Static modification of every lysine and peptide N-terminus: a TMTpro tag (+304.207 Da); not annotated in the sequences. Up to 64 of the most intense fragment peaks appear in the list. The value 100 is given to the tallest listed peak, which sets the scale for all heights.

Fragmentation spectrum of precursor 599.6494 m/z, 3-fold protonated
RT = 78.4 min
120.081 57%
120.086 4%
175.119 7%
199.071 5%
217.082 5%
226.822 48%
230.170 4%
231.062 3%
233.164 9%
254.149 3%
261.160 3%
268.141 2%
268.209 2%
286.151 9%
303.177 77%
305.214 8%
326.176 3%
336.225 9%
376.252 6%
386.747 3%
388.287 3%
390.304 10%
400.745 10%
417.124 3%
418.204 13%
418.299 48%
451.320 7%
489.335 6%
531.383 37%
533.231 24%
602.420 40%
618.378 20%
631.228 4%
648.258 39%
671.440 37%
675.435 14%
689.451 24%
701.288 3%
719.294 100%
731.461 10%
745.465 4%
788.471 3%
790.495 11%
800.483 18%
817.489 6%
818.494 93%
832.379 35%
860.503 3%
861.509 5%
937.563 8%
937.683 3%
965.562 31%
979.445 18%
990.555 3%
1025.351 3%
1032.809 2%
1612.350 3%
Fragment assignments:
ion	m/z
y1	175.119
y2	303.177
y3	418.204
y4	533.231
y5	648.258
y6	719.294
y7	832.379
y8	979.445
b1	418.299
b2	531.383
b3	602.420
b4	689.451
b5	818.494
b6	965.562
y2-17	286.151
y5-17	631.228
y6-18	701.288
b4-18	671.440
b5-18	800.483
a1	390.304
a5	790.495
a6	937.563
internal SE-18	199.071
internal SE	217.082
internal DD	231.062
internal FL-28	233.164
internal FL	261.160
internal ADDD	417.124
imm F	120.081
tag ion	305.214
Proposed sequence: IIASEFLADDDQR, 99%
Modified residues: only the fixed ones | Chemical formula: C72[13C]7H126N18[15N]2O27 | Error: -0.7 ppm | Cleavages seen: 12 of 12 | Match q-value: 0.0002 | Residues the ladder does not order: none

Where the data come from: Digestion: trypsin. Mass spectrometer used: Orbitrap Fusion Lumos.